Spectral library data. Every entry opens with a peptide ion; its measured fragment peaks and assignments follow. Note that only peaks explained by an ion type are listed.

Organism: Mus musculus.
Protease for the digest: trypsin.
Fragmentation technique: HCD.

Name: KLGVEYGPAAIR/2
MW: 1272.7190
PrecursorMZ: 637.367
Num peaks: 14
101.108 14 a1
102.055 15 immonium E
136.076 46 immonium Y
175.119 66 y1
225.160 11 b2-NH3
242.186 21 b2
288.202 24 y2
370.282 17 a4
398.274 10 b4
584.352 47 y6
876.455 57 y8
975.517 11 y9
1032.547 100 y10
1145.631 32 y11
P(correct): 0.99

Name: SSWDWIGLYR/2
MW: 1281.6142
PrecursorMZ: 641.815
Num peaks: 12
136.076 77 immonium Y
147.076 15 a2
158.093 13 y1-NH3
159.091 100 immonium W
175.071 12 b2
175.119 61 y1
338.182 13 y2
476.176 11 b4
508.288 79 y4
621.371 47 y5
807.448 47 y6
922.477 53 y7
P(correct): 0.99

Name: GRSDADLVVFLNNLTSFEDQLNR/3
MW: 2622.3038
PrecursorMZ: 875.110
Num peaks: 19
530.302 20 y4
645.323 20 y5
715.332 26 b7
774.365 25 y6
786.410 15 a8
814.401 51 b8
847.426 15 y14-NH3^2
869.444 14 p-NH3^3
913.473 64 b9
921.438 28 y7
1002.526 28 y17-H2O^2
1008.473 52 y8
1060.551 31 b10
1109.525 100 y9
1173.599 20 b11
1204.616 19 y10-H2O
1222.590 23 y10
1336.644 16 y11
1450.664 18 y12
P(correct): 0.99